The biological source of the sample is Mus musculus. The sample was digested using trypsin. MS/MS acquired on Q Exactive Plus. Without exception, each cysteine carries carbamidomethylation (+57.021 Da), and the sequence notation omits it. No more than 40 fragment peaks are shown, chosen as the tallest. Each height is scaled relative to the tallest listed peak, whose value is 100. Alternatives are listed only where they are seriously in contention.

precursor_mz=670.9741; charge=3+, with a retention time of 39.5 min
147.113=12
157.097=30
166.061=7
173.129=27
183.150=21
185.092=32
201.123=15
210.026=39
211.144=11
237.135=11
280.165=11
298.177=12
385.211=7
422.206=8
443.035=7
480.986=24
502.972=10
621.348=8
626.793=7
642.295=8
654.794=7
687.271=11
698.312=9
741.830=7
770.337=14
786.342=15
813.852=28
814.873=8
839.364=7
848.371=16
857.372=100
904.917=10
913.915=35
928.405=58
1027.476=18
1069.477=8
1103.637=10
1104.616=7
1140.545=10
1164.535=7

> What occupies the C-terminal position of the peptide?
K = lysine.

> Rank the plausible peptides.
{"SPISSGSSGSHVSGTSSSSGMK": 0.99}

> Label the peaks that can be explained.
mz,ion
147.113,y1
422.206,y4
928.405,y10
1027.476,y11
1164.535,y12
654.794,y14++
698.312,y15++
741.830,y16++
770.337,y17++
813.852,y18++
857.372,y19++
913.915,y20++
185.092,b2
298.177,b3
385.211,b4
848.371,y19-H2O++
904.917,y20-H2O++
280.165,b3-H2O
157.097,a2
173.129,internal IS-CO
183.150,internal PI-CO
201.123,internal IS
211.144,internal PI
237.135,internal HV

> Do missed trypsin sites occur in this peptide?
There are none.

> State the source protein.
Mediator of RNA polymerase II transcription subunit 1 (Med1, Q925J9), residues 1225 to 1246.